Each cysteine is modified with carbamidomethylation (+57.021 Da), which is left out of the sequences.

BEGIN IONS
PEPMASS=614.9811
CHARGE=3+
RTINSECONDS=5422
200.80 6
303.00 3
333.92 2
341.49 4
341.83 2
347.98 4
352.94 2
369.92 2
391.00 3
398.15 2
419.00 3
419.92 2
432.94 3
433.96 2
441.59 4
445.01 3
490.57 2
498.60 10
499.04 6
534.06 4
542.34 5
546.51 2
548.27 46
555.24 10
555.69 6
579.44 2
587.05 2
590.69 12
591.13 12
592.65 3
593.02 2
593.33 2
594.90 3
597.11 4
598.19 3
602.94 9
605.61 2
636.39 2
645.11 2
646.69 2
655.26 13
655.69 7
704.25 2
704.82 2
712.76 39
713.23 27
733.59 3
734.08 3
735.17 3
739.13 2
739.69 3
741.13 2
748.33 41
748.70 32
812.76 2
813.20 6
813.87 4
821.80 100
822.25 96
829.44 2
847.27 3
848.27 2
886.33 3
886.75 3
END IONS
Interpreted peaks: 347.98 b3, 419.00 b4, 441.59 y8^2+, 498.60 y9^2+, 534.06 b5, 548.27 y15^3+, 555.24 y10^2+, 590.69 y11^2+, 645.11 b6-H2O, 655.26 y12^2+, 712.76 y13^2+, 734.08 b7, 748.33 y14^2+, 821.80 y15^2+, 847.27 b8, 886.33 y16^2+
Candidate peptides: {"AEFADEALNSLHLLSGR": 0.99}
Modified residues: none
Matched intensity: 50%
Cleavages seen: 9 of 16
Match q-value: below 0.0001
Residues the ladder does not order: S10-R17

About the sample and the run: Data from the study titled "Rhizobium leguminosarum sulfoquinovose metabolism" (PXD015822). This one is from Rhizobium cf. leguminosarum. Experimental condition: material: whole cell lysate; treatment: sulfoquinovose. The proteins were cleaved with trypsin. Instrument: LTQ Orbitrap Elite, CID. Fragment masses are of low resolution, good to about 0.5 m/z.